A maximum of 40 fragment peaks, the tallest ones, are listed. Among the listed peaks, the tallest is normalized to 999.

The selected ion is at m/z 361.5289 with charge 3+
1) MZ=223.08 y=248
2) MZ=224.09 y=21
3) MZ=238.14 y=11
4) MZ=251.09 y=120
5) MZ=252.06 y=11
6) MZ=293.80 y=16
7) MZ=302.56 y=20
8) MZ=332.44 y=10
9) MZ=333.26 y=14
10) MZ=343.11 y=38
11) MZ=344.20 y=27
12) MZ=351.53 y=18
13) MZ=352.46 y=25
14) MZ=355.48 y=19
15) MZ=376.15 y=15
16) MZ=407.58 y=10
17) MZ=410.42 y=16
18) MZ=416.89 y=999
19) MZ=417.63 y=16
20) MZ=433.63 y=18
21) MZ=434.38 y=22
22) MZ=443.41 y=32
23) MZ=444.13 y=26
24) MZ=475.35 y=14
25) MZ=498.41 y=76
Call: SYLDEVTKK
Conf.: very strong
Molecular formula: C48H79N11O17 | Precursor error: -0.6 ppm | Bond coverage: 2 of 8 | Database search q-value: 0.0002 | Organism: Clostridioides difficile
Fragment matches: a2 at 223.08, b2 at 251.09, y7(2+) at 416.89, y8(2+) at 498.41

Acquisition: Sampled organism(s): Clostridioides difficile 630. Cytosolic protein from sonicated cells, 14N sample mixed 1:1 with 15N heavy standard, SDS-PAGE with 10 gel slices, in-gel trypsin digestion, iRT peptides; nanoLC C18 80 min gradient, LTQ Orbitrap Velos Pro, top-20 DDA. Conditions of this sample: strain: 630Δerm; material: cells; extract: cytosolic protein fraction; medium: brain heart infusion (BHI) complex medium; time: late exponential phase; internal standard: 15N-labelled cells grown on 15N-CDCM. The enzyme used for digestion was trypsin. Spectra were recorded on LTQ Orbitrap Velos using CID fragmentation. MS2 resolution: low (0.5 m/z tolerance).